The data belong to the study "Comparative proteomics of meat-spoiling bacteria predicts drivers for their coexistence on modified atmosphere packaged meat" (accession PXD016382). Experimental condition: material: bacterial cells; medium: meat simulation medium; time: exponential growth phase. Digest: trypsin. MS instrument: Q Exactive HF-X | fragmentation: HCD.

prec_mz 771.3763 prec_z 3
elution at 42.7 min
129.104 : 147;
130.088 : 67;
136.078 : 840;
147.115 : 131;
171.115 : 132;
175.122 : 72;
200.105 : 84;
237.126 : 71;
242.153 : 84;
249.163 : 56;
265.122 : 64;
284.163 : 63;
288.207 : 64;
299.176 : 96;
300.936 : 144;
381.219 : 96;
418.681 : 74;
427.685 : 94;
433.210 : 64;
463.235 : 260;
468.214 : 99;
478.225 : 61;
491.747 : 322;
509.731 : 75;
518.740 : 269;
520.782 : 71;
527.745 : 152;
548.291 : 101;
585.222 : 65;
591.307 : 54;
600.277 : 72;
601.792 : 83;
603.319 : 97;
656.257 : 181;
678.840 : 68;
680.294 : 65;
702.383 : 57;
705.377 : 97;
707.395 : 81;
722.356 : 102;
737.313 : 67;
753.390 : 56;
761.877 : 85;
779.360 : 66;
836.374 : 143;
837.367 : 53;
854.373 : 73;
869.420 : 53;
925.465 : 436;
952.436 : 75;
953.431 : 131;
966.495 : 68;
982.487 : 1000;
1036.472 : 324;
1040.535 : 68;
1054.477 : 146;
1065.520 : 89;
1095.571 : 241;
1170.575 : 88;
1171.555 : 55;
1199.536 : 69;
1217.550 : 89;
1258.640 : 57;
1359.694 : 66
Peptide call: APEDDQPTVTYIGPN[-17.0265]GAGHYVK (0.35) / another sequence or form (0.65)
Matched peaks: y1-H2O+ 129.10, y1-NH3+ 130.09, Imm-Y 136.08, y1+ 147.12, int. IG 171.12, int. TY-CO 237.13, int. TY 265.12, y9++ 463.24, y10++ 491.75, y11++ 548.29, int. PEDDQ 585.22, b6+ 656.26, b8+ 854.37, y9+ 925.47, b19++ 952.44, b9+ 953.43, y10+ 982.49, b10-H2O+ 1036.47, b10+ 1054.48, y11+ 1095.57, b11-H2O+ 1199.54, b11+ 1217.55, y12+ 1258.64, y13+ 1359.69